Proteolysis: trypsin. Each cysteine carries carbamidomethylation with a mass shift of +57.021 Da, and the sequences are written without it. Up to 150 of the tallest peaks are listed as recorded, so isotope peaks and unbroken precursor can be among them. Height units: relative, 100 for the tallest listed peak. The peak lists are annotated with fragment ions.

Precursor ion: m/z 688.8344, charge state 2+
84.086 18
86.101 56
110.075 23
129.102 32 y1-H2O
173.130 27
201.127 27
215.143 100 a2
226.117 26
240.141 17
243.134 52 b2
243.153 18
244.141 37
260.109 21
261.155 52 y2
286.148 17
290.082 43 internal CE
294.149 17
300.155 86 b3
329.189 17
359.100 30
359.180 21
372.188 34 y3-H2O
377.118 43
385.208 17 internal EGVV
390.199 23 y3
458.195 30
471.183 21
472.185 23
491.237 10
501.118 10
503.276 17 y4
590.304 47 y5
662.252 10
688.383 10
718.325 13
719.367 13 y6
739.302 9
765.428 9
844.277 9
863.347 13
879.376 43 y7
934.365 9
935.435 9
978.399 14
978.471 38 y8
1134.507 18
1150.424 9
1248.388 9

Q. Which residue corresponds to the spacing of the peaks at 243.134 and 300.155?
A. Gap of 57.021 observed, consistent with residue mass 57.021 for glycine (G).

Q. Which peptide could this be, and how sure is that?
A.
- IEGVVCESLENK - confident

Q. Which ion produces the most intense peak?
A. That's a2 at m/z 215.143, in other words the first 2 residues (IE), charge 1+, minus CO.

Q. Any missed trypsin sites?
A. None present.